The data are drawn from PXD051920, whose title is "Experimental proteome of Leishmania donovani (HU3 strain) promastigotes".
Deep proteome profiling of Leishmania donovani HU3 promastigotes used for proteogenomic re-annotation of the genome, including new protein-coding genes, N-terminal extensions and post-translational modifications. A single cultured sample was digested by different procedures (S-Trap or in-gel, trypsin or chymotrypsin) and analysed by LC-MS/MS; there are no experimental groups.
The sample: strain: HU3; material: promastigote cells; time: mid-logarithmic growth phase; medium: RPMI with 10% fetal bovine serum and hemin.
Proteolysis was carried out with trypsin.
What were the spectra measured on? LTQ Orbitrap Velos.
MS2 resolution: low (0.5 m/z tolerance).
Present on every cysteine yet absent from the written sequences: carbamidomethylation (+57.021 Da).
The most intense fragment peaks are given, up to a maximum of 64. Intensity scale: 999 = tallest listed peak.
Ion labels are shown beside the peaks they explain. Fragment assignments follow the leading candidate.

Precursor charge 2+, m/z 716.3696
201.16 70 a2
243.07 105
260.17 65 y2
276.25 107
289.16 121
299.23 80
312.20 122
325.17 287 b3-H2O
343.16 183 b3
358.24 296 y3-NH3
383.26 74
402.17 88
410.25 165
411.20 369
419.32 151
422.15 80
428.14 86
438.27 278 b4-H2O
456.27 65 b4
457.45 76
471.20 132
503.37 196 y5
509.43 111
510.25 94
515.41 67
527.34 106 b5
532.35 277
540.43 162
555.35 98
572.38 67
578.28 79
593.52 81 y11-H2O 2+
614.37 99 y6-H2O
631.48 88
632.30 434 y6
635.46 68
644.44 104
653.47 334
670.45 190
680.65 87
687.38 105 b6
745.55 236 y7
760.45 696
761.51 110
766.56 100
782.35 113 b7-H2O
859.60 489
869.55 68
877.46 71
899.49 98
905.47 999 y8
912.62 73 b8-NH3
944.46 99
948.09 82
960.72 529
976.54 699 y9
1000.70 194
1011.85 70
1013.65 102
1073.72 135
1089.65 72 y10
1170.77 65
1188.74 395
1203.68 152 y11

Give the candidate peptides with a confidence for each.
* EVNLACIEAGDLK: 0.99

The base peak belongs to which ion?
Peak m/z 905.47 -> y8: the last 8 residues (CIEAGDLK), charge 1+.

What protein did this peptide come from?
Clathrin heavy chain (CGC21_13165, E9BTM9), residues 1272 to 1284; number of other genes with the same peptide: 4.

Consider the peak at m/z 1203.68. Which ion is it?
The peak at m/z 1203.68 comes from y11, that is, the last 11 residues (NLACIEAGDLK), charge 1+.

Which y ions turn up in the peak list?
y2, y5, y6, y7, y8, y9, y10 and y11.